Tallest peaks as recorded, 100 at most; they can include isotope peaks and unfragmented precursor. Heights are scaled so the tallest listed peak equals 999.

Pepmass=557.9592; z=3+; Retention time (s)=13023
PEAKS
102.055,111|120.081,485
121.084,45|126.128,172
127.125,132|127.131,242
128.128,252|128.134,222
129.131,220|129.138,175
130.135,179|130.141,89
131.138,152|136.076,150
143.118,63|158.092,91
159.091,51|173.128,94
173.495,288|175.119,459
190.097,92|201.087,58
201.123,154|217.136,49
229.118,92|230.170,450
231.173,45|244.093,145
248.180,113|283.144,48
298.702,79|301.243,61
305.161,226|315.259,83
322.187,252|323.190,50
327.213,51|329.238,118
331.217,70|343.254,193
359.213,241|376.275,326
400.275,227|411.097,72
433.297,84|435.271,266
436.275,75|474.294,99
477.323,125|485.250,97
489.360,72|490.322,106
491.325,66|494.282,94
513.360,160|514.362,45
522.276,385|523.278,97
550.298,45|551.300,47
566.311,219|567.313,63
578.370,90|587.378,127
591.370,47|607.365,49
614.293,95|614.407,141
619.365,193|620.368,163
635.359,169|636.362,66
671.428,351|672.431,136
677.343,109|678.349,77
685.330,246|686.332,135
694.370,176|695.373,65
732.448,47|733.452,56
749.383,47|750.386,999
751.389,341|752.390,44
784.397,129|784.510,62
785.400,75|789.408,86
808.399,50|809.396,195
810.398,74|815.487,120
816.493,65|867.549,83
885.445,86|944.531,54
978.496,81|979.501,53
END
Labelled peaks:
175.119	y1 +R
322.187	y2 +F
435.271	y3 +I
566.311	y4 +M
694.370	y5 +Q
809.396	y6 +D
359.213	b1 +[+229.1629]-E
522.276	b2 +Y
635.359	b3 +L
750.386	b4 +D
978.496	b6 +ID
158.092	y1-NH3
305.161	y2-NH3
677.343	y5-NH3
331.217	a1
494.282	a2
607.365	a3
201.123	internal-LD-CO
229.118	internal-LD
244.093	internal-DQ
102.055	Imm-E
120.081	Imm-F
136.076	Imm-Y
230.170	tag ion
126.128	reporter
127.125	reporter
127.131	reporter
128.128	reporter
128.134	reporter
129.131	reporter
129.138	reporter
130.135	reporter
130.141	reporter
131.138	reporter
121.084	Imm-F isotope
231.173	tag ion isotope
323.190	y2 isotope
436.275	y3 isotope
523.278	b2 isotope
567.313	y4 isotope
636.362	b3 isotope
678.349	y5-NH3 isotope
695.373	y5 isotope
751.389	b4 isotope
752.390	b4 2nd isotope
810.398	y6 isotope
979.501	b6 isotope
Potential peptides: {"[+229.1629]-EYLDIDQMIFR": "99%"}
Formula: C73[13C]4H119N16[15N]O22S; Error: +1.0 ppm; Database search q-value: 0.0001; Order not fixed by the main ion series: none

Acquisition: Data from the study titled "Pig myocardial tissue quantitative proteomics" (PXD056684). Derived from Sus scrofa domesticus. The sample: strain: Large White; material: myocardial tissue. Proteins were digested with trypsin. Spectra were recorded on Orbitrap Fusion using HCD fragmentation.